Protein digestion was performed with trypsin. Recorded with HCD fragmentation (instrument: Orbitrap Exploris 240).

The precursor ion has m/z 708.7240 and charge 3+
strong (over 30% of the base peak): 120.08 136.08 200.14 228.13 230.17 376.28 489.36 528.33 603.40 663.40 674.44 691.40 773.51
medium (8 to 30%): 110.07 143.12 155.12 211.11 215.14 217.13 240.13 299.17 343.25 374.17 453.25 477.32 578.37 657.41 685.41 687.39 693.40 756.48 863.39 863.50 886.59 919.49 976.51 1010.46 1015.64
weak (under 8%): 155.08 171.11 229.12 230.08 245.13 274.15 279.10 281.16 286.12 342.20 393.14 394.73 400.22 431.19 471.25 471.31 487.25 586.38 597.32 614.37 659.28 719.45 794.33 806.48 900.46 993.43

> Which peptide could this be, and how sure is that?
NLATAYDNFVELVANLK[+229.1629] - 99%

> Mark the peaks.
- 120.08: imm(F)
- 136.08: imm(Y)
- 143.12: internal VA-28
- 171.11: internal VA
- 200.14: a2
- 211.11: b2-17
- 228.13: b2
- 229.12: internal VE
- 230.08: internal DN
- 230.17: intact tag
- 279.10: internal YD
- 281.16: b3-18
- 299.17: b3
- 342.20: internal VEL
- 376.28: y1
- 393.14: internal YDN
- 400.22: b4
- 453.25: b5-18
- 471.25: b5
- 489.36: y2
- 586.38: y3-17
- 603.40: y3
- 657.41: y4-17
- 674.44: y4
- 756.48: y5-17
- 773.51: y5
- 863.39: b8
- 886.59: y6
- 993.43: b9-17
- 1010.46: b9
- 1015.64: y7

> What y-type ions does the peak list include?
y1, y2, y3, y4, y5, y6 and y7.

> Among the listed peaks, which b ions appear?
b2, b3, b4, b5, b8 and b9.